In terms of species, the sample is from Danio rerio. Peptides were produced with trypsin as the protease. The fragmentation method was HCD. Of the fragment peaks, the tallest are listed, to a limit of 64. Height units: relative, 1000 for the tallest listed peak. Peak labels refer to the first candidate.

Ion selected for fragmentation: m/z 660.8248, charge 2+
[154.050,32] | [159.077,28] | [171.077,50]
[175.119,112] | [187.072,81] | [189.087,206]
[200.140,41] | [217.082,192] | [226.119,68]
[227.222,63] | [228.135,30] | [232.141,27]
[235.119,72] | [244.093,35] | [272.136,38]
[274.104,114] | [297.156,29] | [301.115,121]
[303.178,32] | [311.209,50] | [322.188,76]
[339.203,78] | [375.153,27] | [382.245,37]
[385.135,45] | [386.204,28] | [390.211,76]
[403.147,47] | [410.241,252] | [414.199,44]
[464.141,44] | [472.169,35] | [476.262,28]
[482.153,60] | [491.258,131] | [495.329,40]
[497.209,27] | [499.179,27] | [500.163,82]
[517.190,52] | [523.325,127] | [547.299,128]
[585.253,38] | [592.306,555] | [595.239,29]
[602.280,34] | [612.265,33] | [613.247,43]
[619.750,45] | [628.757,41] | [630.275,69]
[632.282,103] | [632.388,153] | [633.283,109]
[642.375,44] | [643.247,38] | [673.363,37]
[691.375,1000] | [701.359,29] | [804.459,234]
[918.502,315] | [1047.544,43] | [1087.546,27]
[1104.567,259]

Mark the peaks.
175.119: y1 | 232.141: y2 | 303.178: y3 | 390.211: y4 | 491.258: y5 | 592.306: y6 | 691.375: y7 | 804.459: y8 | 918.502: y9 | 1047.544: y10 | 1104.567: y11 | 217.082: b2 | 274.104: b3 | 403.147: b4 | 517.190: b5 | 630.275: b6 | 673.363: y7-H2O | 1087.546: y11-NH3 | 385.135: b4-H2O | 499.179: b5-H2O | 500.163: b5-NH3 | 612.265: b6-H2O | 613.247: b6-NH3 | 189.087: a2 | 375.153: a4 | 602.280: a6 | 159.077: int(SA) | 187.072: int(EG) | 200.140: int(NI-CO) | 228.135: int(NI) | 244.093: int(EN) | 301.115: int(GEN) | 414.199: int(GENI)

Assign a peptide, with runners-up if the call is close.
SEGENIVTTSAGR [almost certain]

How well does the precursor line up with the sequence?
The error is +2.5 ppm, given a calculated m/z of 660.8231.

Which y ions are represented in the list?
y1, y2, y3, y4, y5, y6, y7, y8, y9, y10 and y11.